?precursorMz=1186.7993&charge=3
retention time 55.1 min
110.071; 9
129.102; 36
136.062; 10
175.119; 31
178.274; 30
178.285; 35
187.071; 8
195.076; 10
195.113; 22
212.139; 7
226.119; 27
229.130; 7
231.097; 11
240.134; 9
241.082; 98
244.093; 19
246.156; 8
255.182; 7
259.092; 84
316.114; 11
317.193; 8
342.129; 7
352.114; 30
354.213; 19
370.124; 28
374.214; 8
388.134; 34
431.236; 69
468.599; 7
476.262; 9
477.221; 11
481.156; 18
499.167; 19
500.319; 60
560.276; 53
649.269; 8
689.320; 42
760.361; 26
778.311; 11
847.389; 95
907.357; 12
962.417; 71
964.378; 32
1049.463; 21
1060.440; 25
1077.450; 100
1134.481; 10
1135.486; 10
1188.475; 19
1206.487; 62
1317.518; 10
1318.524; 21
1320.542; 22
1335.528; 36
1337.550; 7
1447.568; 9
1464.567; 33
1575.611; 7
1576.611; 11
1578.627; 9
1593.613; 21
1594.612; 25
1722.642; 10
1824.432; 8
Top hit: NPQHGDEEGLGGEEEEEEEEEEDDSAEEGGAAR [0.99]
Formula: C138H204N40O71
Monoisotopic mass: 3557.3582 Da
Mass error: +5.0 ppm
Share of listed intensity explained: 77%
Bond coverage: 24 of 32
Source protein: Lysine-specific demethylase 2A (Kdm2a, P59997)
Protein positions: 844-876
Protein's organism: Mus musculus
Residues whose order the peaks leave open: N1-H4, G5-D6, G12-E13, E22-D23
Matched peaks: 1077.45: b10, 241.08: internal EE-H2O, 847.39: y9, 259.09: internal EE, 962.42: y10, 431.24: y5, 1206.49: y12, 560.28: y6, 689.32: y7, 1335.53: y13, 388.13: internal EEE, 1464.57: y14, 964.38: b9, 175.12: y1, 370.12: internal EEE-H2O, 226.12: internal PQ, 760.36: y8, 1060.44: b10-NH3, 1594.61: y15 M+1, 1320.54: b13, 1049.46: a10, 1593.61: y15, 244.09: internal GGE, 1188.48: y12-H2O, 907.36: b8, 778.31: b7, 316.11: internal EEG, 1576.61: y15-H2O M+1, 231.10: internal EE-CO, 477.22: b4, 1135.49: b11 M+1, 1134.48: b11, 1317.52: y13-H2O, 1722.64: y16, 195.08: b2-NH3, 110.07: H immonium, 1578.63: b15, 187.07: internal EG, 649.27: b6, 374.21: y4, 317.19: y3, 246.16: y2, 229.13: y2-NH3, 1575.61: y15-H2O

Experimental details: Sample species: Mus musculus. The peptides come from proteins digested with trypsin. Which instrument and fragmentation? LTQ Orbitrap and HCD.